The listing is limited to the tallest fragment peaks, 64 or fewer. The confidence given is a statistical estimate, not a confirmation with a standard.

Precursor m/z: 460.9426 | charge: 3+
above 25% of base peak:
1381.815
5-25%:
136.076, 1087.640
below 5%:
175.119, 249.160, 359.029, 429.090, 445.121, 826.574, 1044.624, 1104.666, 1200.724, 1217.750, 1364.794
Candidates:
1. YLYDRLLRIR: 0.90
Formula: C64H105N19O15
Calculated mass: 1379.8038 Da
Mass error: +1.6 ppm
Backbone bonds with an ion: 4 of 9
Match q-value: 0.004
Explained peaks:
175.119: y1
826.574: y6
1104.666: y8
1217.750: y9
1087.640: y8-NH3
1200.724: y9-NH3
249.160: a2
136.076: Y immonium

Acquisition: Species sampled: Homo sapiens. Conditions of this sample: run type: fraction series; strain: SK-N-MC expressing HLA-A*02:01; material: cells; health: Ewing sarcoma; treatment: untreated; extract: HLA class I peptides (bb7.2 immunoprecipitation); fraction: 7. Enzyme field: none; sample not digested. The instrument was Orbitrap Fusion.